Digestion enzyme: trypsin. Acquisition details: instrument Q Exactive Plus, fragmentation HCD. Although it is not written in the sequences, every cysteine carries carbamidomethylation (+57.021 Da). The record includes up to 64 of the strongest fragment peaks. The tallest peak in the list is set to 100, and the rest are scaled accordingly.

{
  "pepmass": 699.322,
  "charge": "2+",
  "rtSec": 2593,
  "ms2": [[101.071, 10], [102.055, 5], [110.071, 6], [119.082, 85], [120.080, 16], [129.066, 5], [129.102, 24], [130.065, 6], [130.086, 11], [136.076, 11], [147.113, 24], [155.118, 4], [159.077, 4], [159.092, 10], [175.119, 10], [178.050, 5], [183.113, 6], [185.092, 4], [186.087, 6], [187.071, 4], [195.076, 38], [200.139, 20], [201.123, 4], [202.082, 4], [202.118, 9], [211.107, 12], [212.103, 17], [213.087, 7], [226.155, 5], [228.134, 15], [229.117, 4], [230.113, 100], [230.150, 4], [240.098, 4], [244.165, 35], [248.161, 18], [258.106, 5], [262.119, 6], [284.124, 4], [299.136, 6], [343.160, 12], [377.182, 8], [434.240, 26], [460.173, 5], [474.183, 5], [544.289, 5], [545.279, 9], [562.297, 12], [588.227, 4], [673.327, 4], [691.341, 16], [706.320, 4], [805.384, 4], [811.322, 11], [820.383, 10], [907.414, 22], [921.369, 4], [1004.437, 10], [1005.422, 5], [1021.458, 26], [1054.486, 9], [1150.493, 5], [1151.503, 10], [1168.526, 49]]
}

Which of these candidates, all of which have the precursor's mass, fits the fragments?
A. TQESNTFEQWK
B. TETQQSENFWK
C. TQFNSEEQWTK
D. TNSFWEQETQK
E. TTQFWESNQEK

Candidate C. The matched b and y ions number 3 for A, 1 for B, 11 for C, 1 for D and 1 for E.

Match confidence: 0.99
Peak annotations: 147.11 = y(1) | 248.16 = y(2) | 434.24 = y(3) | 562.30 = y(4) | 691.34 = y(5) | 820.38 = y(6) | 907.41 = y(7) | 1021.46 = y(8) | 1168.53 = y(9) | 230.11 = b(2) | 377.18 = b(3) | 129.10 = y(1)-H2O | 130.09 = y(1)-NH3 | 230.15 = y(2)-H2O | 544.29 = y(4)-H2O | 673.33 = y(5)-H2O | 1004.44 = y(8)-NH3 | 1151.50 = y(9)-NH3 | 212.10 = b(2)-H2O | 213.09 = b(2)-NH3 | 202.12 = a(2) | 202.08 = internal-NS | 240.10 = internal-EQ-H2O | 258.11 = internal-EQ | 262.12 = internal-FN | 474.18 = internal-SEEQ | 101.07 = immonium Q | 102.06 = immonium E | 120.08 = immonium F | 159.09 = immonium W